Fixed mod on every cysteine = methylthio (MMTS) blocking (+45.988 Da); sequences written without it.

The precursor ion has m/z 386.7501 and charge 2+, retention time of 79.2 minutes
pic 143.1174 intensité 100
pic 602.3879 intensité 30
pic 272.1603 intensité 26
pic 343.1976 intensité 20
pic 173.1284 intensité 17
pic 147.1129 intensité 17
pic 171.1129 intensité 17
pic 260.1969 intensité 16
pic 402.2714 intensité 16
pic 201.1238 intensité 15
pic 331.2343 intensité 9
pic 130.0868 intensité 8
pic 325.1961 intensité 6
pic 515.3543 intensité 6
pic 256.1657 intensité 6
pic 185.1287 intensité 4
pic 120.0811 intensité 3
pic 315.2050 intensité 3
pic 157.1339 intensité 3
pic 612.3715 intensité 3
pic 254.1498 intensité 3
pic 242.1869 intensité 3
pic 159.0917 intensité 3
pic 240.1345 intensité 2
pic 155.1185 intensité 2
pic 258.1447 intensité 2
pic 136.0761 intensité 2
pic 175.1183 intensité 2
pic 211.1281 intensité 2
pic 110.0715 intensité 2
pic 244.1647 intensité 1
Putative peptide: GLSLAALK
Conf.: high, 95%
Mods: none
Chemical formula: C35H65N9O10
Calculated monoisotopic mass: 771.4854 Da
Mass error: +0.3 ppm
Matched intensity: 92%
Bond coverage: 6 of 7
Measured neutral mass: 771.486 Da
Residues the ladder does not order: G1-L2
Assigned peaks:
143.1174	a2
602.3879	y6
272.1603	int(SLA)
343.1976	int(SLAA)
173.1284	int(LS-CO)
147.1129	y1
171.1129	b2
260.1969	y2
402.2714	y4
201.1238	int(LS)
331.2343	y3
130.0868	y1-NH3
515.3543	y5
256.1657	int(LAA)
185.1287	int(LA)
157.1339	int(LA-CO)
254.1498	int(SLA-H2O)
242.1869	y2-H2O
240.1345	b3-H2O
258.1447	b3

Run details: Source species: Gallus gallus. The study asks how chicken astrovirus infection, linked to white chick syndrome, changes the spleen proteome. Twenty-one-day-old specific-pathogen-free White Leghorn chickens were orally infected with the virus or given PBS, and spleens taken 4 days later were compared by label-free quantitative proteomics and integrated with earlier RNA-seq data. Experimental condition: strain: specific-pathogen-free White Leghorn; material: spleen; time: 4 days post-infection. Proteins were subjected to digestion with trypsin. Source instrument: Q Exactive.